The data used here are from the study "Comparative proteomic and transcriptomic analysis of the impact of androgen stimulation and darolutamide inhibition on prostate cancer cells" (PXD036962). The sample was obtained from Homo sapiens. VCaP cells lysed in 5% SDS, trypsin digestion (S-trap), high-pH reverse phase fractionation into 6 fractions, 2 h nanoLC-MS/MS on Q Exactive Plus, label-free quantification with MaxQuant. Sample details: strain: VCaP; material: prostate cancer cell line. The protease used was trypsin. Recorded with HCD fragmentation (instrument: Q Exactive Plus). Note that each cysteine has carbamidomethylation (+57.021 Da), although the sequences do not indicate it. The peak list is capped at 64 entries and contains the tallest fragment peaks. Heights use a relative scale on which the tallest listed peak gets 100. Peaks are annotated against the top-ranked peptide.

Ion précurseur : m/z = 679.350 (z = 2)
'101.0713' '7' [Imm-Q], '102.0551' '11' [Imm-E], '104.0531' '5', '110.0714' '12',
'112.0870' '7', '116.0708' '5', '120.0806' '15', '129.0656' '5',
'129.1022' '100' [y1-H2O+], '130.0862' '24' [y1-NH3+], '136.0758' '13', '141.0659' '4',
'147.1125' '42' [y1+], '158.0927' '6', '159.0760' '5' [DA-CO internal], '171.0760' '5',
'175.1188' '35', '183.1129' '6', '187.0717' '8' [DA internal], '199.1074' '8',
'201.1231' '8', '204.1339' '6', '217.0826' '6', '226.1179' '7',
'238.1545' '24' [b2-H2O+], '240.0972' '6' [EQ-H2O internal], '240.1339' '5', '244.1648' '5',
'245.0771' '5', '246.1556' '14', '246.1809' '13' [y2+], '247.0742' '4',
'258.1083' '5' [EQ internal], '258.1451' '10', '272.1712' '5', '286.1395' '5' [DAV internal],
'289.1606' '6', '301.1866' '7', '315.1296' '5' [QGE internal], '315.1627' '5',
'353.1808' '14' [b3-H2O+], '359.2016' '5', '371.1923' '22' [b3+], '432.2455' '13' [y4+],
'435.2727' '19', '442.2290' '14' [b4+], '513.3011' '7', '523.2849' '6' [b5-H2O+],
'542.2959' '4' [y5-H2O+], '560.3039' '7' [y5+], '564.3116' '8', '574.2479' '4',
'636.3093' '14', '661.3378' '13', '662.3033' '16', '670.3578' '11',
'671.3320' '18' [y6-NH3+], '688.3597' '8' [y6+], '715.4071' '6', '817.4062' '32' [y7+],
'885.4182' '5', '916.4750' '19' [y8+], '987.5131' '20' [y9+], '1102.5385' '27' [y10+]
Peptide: [Formyl]-VKDAVEQQGEVK [0.90]
Monoisotopic mass: 1356.6885 Da; Backbone bonds with an ion: 9 of 11; Source protein: Cell growth-regulating nucleolar protein (LYAR, Q9NX58); Order taken from the database: V1-K2, G9-E10